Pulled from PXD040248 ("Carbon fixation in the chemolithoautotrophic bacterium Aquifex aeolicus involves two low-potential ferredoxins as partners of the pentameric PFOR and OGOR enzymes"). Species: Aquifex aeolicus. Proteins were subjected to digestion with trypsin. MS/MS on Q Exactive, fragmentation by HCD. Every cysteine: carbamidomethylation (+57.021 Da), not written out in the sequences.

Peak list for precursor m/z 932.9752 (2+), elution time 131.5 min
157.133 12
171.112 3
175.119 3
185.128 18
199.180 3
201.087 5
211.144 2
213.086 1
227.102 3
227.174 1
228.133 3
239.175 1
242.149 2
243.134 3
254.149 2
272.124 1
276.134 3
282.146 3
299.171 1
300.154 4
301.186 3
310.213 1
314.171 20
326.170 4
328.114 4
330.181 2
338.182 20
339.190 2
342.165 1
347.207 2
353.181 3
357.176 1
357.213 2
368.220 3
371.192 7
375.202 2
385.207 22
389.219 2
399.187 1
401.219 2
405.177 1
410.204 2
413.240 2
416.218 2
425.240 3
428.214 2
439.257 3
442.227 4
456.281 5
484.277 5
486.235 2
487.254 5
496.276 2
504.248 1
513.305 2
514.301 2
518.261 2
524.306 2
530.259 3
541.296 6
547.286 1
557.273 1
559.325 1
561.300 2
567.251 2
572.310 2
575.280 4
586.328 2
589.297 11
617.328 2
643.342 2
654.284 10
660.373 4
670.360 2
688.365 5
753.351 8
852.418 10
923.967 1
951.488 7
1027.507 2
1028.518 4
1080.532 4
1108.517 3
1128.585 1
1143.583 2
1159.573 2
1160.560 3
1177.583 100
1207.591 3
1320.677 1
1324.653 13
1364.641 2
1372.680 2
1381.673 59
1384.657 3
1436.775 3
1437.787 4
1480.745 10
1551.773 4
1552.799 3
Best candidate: ALEAVGFPEVVVSNDYR 0.99
Mods: none
Molecular formula: C84H129N21O27
Precursor error: -0.4 ppm
Share of listed intensity explained: 77%
Backbone bonds with an ion: 14 of 16
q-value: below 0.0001
Taxon: Aquifex aeolicus
Observed mass: 1863.936 Da
Peak labels: 157.133: a(2)+, 171.112: int AV, 175.119: y(1)+, 185.128: b(2)+, 201.087: int EA, 227.102: int PE, 228.133: int AVG, 243.134: int LE, 282.146: int EAV-H2O, 300.154: int EAV, 314.171: b(3)+, 326.170: int PEV, 338.182: y(2)+, 357.176: int EAVG, 357.213: a(4)+, 375.202: int AVGF, 385.207: b(4)+, 401.219: int VGFP, 413.240: int LEAV, 425.240: int PEVV, 456.281: a(5)+, 484.277: b(5)+, 513.305: a(6)+, 524.306: int PEVVV, 541.296: b(6)+, 567.251: y(4)+, 589.297: y(10)++, 654.284: y(5)+, 660.373: a(7)+, 670.360: b(7)-H2O+, 688.365: b(7)+, 753.351: y(6)+, 852.418: y(7)+, 923.967: p-H2O++, 951.488: y(8)+, 1080.532: y(9)+, 1159.573: y(10)-H2O+, 1160.560: y(10)-NH3+, 1177.583: y(10)+, 1324.653: y(11)+, 1364.641: y(12)-NH3+, 1381.673: y(12)+, 1480.745: y(13)+, 1551.773: y(14)+